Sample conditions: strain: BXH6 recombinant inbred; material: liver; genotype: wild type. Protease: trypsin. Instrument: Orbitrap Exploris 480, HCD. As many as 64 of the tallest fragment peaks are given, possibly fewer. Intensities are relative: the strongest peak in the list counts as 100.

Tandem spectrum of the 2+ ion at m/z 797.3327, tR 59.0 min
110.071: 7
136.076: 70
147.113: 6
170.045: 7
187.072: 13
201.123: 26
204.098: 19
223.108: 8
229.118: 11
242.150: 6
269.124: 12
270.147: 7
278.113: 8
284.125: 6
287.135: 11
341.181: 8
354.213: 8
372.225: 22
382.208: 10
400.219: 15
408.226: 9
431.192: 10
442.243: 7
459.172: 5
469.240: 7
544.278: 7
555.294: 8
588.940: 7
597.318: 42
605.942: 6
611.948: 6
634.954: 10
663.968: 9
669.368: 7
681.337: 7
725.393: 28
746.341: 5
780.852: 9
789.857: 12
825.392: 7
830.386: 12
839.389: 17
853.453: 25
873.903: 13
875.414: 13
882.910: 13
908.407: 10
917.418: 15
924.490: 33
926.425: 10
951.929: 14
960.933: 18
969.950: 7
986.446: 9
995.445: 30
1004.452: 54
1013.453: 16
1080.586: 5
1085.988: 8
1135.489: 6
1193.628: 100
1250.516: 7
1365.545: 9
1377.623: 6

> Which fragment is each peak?
147.113 = y1+, 875.414 = y7+, 1004.452 = y8+, 1135.489 = y9+, 1250.516 = y10+, 1365.545 = y11+, 229.118 = b2+, 459.172 = b4+, 986.446 = y8-H2O+, 201.123 = a2+

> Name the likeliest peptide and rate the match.
- DLDDMEDENEQLK [very strong]

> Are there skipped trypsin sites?
None.

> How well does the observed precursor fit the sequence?
Referenced to the computed m/z of 797.3329, the error is -0.2 ppm.

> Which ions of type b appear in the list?
b2 and b4.

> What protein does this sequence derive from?
PRKC apoptosis WT1 regulator protein (Pawr, Q62627), residues 305 to 317.